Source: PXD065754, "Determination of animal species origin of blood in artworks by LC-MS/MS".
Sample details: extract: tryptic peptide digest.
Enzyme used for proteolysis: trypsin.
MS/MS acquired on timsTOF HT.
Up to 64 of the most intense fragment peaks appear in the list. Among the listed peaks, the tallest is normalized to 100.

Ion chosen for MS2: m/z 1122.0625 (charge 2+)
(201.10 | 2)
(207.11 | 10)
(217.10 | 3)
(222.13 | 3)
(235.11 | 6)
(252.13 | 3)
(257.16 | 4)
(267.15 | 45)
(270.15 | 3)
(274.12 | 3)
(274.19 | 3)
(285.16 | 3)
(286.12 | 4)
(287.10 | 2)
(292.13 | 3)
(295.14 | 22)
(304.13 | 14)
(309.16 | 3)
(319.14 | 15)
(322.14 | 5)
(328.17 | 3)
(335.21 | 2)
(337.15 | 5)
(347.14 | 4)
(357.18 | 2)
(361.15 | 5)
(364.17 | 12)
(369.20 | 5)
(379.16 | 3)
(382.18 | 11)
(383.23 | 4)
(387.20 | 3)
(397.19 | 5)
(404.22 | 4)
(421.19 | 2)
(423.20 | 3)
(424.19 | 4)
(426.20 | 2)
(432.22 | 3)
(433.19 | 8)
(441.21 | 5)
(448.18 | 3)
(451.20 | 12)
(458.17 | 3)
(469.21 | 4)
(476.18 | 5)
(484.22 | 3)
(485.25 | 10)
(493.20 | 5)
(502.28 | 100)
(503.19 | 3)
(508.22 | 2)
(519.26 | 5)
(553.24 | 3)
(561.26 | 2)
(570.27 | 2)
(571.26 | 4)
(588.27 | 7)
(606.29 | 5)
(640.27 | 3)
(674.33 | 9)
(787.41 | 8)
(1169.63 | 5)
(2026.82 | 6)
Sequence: FFSSFGNLSSPTAILGN(+0.98)PMVR, probability 90%
Modified residues: deamidation on N17; Formula: C102H155N25O30S; Calculated mass: 2242.1092 Da; Error: +0.5 ppm; Matched intensity: 72%; Backbone bonds with an ion: 8 of 20; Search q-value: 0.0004; Neutral mass: 2242.110 Da
Fragment matches:
y4+: 502.28
a2+: 267.15
b2+: 295.14
internal FGN: 319.14
internal FSS-H2O: 304.13
b4-H2O+: 451.20
b3-H2O+: 364.17
b3+: 382.18
y4-NH3+: 485.25
internal FS-CO: 207.11
y6+: 674.33
y7+: 787.41
internal FS: 235.11
y11+: 1169.63
a4+: 441.21
internal FSS: 322.14
y2-NH3+: 257.16
b4+: 469.21
internal PTAI: 383.23
y2+: 274.19
internal SFG: 292.13
internal SSFG: 379.16
internal GNL: 285.16
internal PTA: 270.15
internal SFG-H2O: 274.12
internal FS-H2O: 217.10
internal PTA-H2O: 252.13
internal PMV: 328.17
internal FGNL: 432.22
internal SPTA: 357.18